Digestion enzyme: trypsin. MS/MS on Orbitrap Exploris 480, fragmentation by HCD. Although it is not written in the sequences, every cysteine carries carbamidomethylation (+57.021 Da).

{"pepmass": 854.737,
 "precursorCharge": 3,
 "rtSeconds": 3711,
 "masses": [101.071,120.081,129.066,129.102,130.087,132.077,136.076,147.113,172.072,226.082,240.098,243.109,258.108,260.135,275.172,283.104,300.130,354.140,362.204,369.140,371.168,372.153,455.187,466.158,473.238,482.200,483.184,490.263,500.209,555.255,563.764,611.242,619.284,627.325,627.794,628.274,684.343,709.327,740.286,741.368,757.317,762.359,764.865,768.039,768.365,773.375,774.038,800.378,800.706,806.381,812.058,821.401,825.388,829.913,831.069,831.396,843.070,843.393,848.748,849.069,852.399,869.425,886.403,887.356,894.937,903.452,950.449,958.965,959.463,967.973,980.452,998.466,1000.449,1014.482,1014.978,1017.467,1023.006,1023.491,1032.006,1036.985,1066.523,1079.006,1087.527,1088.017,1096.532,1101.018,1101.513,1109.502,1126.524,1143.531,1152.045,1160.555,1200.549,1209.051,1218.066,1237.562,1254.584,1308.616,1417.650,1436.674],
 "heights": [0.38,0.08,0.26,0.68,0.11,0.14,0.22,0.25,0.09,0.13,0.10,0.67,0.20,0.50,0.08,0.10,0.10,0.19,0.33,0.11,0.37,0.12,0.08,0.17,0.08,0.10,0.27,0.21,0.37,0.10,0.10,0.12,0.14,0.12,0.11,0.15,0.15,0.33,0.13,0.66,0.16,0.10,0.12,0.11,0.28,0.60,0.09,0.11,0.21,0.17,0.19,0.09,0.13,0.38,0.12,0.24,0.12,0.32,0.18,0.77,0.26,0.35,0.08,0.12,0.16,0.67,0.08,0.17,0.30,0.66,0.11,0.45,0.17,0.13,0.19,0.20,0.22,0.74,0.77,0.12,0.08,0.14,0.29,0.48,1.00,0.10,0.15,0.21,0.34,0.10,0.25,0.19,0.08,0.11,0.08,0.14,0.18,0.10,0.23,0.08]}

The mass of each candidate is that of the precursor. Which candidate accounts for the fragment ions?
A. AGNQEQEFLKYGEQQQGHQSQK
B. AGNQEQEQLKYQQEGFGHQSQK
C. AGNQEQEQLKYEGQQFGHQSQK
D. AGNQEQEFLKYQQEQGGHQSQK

AGNQEQEFLKYQQEQGGHQSQK, labeled D. The matched b and y ions number 27 for A, 26 for B, 24 for C and 33 for D.

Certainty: 99%
Peak labels: a2 101.071; immonium F 120.081; b2 129.066; y1-H2O 129.102; y1-NH3 130.087; immonium Y 136.076; y1 147.113; int GN 172.072; b3-NH3 226.082; int QE-H2O 240.098; b3 243.109; int QE 258.108; y2 275.172; int GNQ 300.130; b4-NH3 354.140; y3 362.204; b4 371.168; int NQE 372.153; y4-NH3 473.238; b5-H2O 482.200; b5-NH3 483.184; y4 490.263; b5 500.209; y10-NH3++ 555.255; y10++ 563.764; b6-NH3 611.242; y11-NH3++ 619.284; y5 627.325; y11++ 627.794; b6 628.274; y6 684.343; y12++ 709.327; b7-NH3 740.286; y7 741.368; b7 757.317; y13-NH3++ 764.865; y13++ 773.375; y19+++ 774.038; y20+++ 812.058; y14-NH3++ 821.401; y14++ 829.913; precursor-NH3+++ 849.069; y8-NH3 852.399; y8 869.425; b8-NH3 887.356; y15-NH3++ 894.937; y15++ 903.452; y16-H2O++ 958.965; y16-NH3++ 959.463; y16++ 967.973; y9-H2O 980.452; y9 998.466; b9-NH3 1000.449; b9 1017.467; y17-H2O++ 1023.006; y17-NH3++ 1023.491; y17++ 1032.006; b18++ 1036.985; y18-H2O++ 1087.527; y18-NH3++ 1088.017; y18++ 1096.532; b19++ 1101.018; b19++ iso1 1101.513; y10-NH3 1109.502; y10 1126.524; y19-NH3++ 1152.045; y19++ 1160.555; y20-NH3++ 1209.051; y11-NH3 1237.562; y11 1254.584; b11 1308.616; y12 1417.650; b12 1436.674